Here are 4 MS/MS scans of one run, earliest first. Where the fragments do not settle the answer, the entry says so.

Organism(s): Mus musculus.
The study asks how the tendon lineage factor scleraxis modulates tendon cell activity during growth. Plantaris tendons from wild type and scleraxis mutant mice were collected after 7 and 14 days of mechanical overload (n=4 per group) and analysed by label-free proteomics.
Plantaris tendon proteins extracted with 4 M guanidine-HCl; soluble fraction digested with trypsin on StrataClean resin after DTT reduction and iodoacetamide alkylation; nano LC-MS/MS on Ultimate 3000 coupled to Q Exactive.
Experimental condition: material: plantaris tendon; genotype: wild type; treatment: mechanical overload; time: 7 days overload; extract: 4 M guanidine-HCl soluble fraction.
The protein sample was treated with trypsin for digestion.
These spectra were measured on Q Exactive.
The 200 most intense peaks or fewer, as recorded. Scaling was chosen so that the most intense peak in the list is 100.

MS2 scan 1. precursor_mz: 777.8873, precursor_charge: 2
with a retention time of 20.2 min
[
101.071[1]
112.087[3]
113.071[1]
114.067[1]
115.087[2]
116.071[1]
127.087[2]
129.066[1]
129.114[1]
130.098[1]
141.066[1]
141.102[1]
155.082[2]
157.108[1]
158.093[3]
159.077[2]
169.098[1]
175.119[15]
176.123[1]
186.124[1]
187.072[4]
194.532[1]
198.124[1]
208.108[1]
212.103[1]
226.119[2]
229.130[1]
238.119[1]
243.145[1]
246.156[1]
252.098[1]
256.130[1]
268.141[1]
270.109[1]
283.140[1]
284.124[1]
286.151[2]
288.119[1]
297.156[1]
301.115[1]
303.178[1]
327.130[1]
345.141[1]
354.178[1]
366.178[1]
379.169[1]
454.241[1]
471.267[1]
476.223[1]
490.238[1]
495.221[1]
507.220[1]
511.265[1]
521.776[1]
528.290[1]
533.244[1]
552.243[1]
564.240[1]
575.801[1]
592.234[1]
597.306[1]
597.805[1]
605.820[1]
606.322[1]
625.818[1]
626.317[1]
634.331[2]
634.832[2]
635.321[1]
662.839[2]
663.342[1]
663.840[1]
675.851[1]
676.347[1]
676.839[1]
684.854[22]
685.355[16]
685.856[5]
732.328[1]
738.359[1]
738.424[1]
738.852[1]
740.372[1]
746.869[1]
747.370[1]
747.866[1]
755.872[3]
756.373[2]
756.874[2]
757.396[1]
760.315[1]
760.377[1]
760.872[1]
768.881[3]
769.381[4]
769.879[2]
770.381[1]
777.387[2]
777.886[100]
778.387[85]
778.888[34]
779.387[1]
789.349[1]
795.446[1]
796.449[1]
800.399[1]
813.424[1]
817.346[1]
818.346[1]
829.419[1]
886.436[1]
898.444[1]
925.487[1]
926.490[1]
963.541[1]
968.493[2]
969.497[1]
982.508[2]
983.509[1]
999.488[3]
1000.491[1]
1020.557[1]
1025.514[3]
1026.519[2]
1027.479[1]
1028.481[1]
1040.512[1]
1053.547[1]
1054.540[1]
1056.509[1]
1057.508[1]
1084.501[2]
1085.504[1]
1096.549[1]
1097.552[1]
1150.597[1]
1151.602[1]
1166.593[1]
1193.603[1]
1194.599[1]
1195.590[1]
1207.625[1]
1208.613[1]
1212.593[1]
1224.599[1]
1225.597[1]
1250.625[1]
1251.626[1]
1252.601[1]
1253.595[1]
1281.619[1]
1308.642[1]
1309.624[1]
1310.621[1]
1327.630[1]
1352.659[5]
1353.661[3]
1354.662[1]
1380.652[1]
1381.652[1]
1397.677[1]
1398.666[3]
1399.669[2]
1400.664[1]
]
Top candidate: no confident match

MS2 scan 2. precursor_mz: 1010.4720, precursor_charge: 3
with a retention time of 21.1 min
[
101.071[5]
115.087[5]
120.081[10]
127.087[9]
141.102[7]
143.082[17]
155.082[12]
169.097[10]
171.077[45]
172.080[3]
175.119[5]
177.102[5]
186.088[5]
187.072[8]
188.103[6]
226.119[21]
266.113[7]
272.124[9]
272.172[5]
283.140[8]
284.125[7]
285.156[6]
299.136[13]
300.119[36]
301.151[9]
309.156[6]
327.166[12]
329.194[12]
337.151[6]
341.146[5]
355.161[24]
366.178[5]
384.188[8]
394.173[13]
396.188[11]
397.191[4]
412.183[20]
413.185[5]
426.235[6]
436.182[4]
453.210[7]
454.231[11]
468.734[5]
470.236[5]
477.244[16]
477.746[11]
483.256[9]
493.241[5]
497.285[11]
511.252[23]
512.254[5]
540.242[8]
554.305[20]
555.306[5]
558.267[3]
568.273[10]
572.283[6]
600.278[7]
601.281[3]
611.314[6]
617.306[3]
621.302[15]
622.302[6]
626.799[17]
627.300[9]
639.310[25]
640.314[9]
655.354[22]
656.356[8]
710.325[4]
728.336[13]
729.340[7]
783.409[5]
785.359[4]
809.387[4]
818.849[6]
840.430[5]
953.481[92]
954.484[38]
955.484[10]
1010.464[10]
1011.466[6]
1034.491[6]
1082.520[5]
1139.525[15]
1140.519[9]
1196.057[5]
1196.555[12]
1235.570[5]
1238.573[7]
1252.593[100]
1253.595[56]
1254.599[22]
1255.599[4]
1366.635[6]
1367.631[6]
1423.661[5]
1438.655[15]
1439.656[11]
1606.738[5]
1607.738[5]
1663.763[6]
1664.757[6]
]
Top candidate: GP[Oxidation]P[Oxidation]GAVGAP[Oxidation]GPQGFQGPAGEP[Oxidation]GEP[Oxidation]GQTGPAGPR (likely, 70%)
Ions assigned:
mz,ion
175.119,y1 +R
272.172,y2 +P
329.194,y3 +G
497.285,y5 +PA
554.305,y6 +G
655.354,y7 +T
783.409,y8 +Q
840.430,y9 +G
953.481,y10 +P[Oxidation]
477.244,y10^2
1082.520,y11 +E
1252.593,y13 +P[Oxidation]G
626.799,y13^2
1438.655,y15 +GE
1606.738,y17 +PA
1663.763,y18 +G
1196.057,y25^2
171.077,b2 +GP[Oxidation]
284.125,b3 +P[Oxidation]
341.146,b4 +G
412.183,b5 +A
511.252,b6 +V
568.273,b7 +G
639.310,b8 +A
809.387,b10 +P[Oxidation]G
1034.491,b12 +PQ
1238.573,b14 +GF
1366.635,b15 +Q
1423.661,b16 +G
468.734,y10-NH3^2
1235.570,y13-NH3
266.113,b3-H2O
394.173,b5-H2O
493.241,b6-H2O
621.302,b8-H2O
143.082,a2
384.188,a5
483.256,a6
611.314,a8
127.087,GP-CO internal
141.102,PA-CO internal
155.082,GP internal
169.097,PA internal
186.088,QG internal
187.072,GE internal
226.119,PQ internal
283.140,GPQ internal
285.156,GAVG internal
299.136,P[Oxidation]GQ internal
300.119,GEP[Oxidation] internal
327.166,TGPA internal
355.161,P[Oxidation]P[Oxidation]GA internal
396.188,P[Oxidation]GPQ internal
453.210,P[Oxidation]GPQG internal
454.231,P[Oxidation]P[Oxidation]GAV internal
558.267,PQGFQ internal
600.278,P[Oxidation]GPQGF internal
101.071,imm. Q
120.081,imm. F
172.080,b2 iso1
397.191,P[Oxidation]GPQ internal iso1
413.185,b5 iso1
477.746,y10^2 iso1
512.254,b6 iso1
555.306,y6 iso1
601.281,P[Oxidation]GPQGF internal iso1
622.302,b8-H2O iso1
627.300,y13^2 iso1
640.314,b8 iso1
656.356,y7 iso1
954.484,y10 iso1
955.484,y10 iso2
1196.555,y25^2 iso1
1253.595,y13 iso1
1254.599,y13 iso2
1255.599,y13 iso3
1367.631,b15 iso1
1439.656,y15 iso1
1607.738,y17 iso1
1664.757,y18 iso1

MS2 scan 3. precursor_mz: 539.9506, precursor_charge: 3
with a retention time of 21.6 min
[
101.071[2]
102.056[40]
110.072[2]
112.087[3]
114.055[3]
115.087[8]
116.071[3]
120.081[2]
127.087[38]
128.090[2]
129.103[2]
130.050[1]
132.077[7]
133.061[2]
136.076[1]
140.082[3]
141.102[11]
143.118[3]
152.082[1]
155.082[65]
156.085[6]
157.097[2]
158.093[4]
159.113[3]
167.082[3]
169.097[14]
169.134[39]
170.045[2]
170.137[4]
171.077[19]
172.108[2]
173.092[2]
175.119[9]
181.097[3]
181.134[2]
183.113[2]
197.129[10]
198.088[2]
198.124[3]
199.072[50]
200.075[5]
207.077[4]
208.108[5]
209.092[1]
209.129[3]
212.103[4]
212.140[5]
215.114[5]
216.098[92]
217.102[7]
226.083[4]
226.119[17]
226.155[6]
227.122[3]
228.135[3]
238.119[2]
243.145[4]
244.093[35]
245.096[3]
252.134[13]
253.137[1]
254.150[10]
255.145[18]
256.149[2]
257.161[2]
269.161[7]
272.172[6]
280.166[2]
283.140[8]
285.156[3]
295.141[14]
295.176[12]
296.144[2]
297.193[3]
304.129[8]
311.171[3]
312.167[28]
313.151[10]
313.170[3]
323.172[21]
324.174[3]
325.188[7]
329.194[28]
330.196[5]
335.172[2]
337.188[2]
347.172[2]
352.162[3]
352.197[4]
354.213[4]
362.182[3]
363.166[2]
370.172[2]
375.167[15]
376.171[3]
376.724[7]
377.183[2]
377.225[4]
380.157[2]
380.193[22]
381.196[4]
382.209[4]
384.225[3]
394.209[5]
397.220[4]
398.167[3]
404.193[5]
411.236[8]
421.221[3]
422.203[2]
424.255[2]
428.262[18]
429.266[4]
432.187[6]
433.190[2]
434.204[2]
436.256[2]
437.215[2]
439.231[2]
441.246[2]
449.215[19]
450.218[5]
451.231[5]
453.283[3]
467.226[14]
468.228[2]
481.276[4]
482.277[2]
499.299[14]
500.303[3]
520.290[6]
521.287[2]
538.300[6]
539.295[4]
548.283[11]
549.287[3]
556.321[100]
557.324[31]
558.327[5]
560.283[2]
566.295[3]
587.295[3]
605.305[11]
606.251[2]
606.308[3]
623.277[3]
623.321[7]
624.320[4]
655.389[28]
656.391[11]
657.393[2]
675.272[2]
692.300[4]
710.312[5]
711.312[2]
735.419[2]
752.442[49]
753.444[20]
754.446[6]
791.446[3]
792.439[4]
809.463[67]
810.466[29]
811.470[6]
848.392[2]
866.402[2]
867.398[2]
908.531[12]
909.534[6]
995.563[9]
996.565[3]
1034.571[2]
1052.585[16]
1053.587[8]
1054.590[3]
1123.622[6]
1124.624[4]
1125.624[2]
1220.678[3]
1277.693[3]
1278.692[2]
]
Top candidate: [Carbamidomethyl]-GEPGPAGSVGPVGAVGPR (likely, 70%)
Ions assigned:
mz,ion
175.119,y1 +R
272.172,y2 +P
329.194,y3 +G
428.262,y4 +V
499.299,y5 +A
556.321,y6 +G
655.389,y7 +V
752.442,y8 +P
376.724,y8^2
809.463,y9 +G
908.531,y10 +V
995.563,y11 +S
1052.585,y12 +G
1123.622,y13 +A
1220.678,y14 +P
1277.693,y15 +G
244.093,b2 +[Carbamidomethyl]-GE
398.167,b4 +PG
623.277,b7 +PAG
710.312,b8 +S
866.402,b10 +VG
158.093,y1-NH3
255.145,y2-NH3
312.167,y3-NH3
411.236,y4-NH3
735.419,y8-NH3
792.439,y9-NH3
1034.571,y12-H2O
226.083,b2-H2O
380.157,b4-H2O
692.300,b8-H2O
848.392,b10-H2O
216.098,a2
313.151,a3
370.172,a4
127.087,PG-CO internal
129.103,VG-CO internal
141.102,PA-CO internal
155.082,PG internal
157.097,VG internal
169.097,PA internal
169.134,PV-CO internal
197.129,PV internal
226.119,GPA internal
228.135,VGA internal
252.134,PGP internal
254.150,VGP internal
283.140,GPAG internal
285.156,GAVG internal
311.171,GPVG internal
323.172,PGPA internal
325.188,PVGA internal
380.193,PGPAG internal
424.255,PVGAV internal
467.226,PGPAGS internal
481.276,PVGAVG internal
102.056,imm. E
112.087,imm. R-NH3
128.090,PG-CO internal iso1
156.085,PG internal iso1
170.137,PV-CO internal iso1
217.102,a2 iso1
227.122,GPA internal iso1
245.096,b2 iso1
253.137,PGP internal iso1
256.149,y2-NH3 iso1
313.170,y3-NH3 iso1
324.174,PGPA internal iso1
330.196,y3 iso1
377.225,y8^2 iso1
381.196,PGPAG internal iso1
429.266,y4 iso1
468.228,PGPAGS internal iso1
482.277,PVGAVG internal iso1
500.303,y5 iso1
557.324,y6 iso1
558.327,y6 iso2
656.391,y7 iso1
657.393,y7 iso2
711.312,b8 iso1
753.444,y8 iso1
754.446,y8 iso2
810.466,y9 iso1
811.470,y9 iso2
867.398,b10 iso1
909.534,y10 iso1
996.565,y11 iso1
1053.587,y12 iso1
1054.590,y12 iso2
1124.624,y13 iso1
1125.624,y13 iso2
1278.692,y15 iso1

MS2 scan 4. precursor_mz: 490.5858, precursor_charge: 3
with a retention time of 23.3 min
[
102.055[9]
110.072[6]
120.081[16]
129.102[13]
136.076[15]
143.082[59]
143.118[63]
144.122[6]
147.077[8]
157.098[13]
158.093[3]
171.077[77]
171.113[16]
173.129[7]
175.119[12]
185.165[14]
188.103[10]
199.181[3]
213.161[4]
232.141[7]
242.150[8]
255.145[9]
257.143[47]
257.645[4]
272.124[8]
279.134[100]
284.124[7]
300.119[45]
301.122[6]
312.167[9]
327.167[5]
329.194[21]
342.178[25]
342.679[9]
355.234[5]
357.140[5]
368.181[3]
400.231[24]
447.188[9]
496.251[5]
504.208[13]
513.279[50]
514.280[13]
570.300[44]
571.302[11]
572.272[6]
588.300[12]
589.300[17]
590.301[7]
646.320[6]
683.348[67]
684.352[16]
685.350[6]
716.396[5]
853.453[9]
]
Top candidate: GLP[Oxidation]GEFGLP[Oxidation]GP[Oxidation]AGPR (likely, 70%)
Ions assigned:
mz,ion
175.119,y1 +R
329.194,y3 +GP
400.231,y4 +A
513.279,y5 +P[Oxidation]
257.143,y5^2
570.300,y6 +G
683.348,y7 +P[Oxidation]
342.178,y7^2
853.453,y9 +GL
171.113,b2 +GL
158.093,y1-NH3
255.145,y2-NH3
312.167,y3-NH3
496.251,y5-NH3
143.118,a2
143.082,P[Oxidation]G-CO internal
171.077,P[Oxidation]G internal
284.124,P[Oxidation]GP[Oxidation] internal
300.119,P[Oxidation]GE internal
447.188,P[Oxidation]GEF internal
504.208,P[Oxidation]GEFG internal
102.055,imm. E
120.081,imm. F
144.122,a2 iso1
257.645,y5^2 iso1
301.122,P[Oxidation]GE internal iso1
342.679,y7^2 iso1
514.280,y5 iso1
571.302,y6 iso1
684.352,y7 iso1
685.350,y7 iso2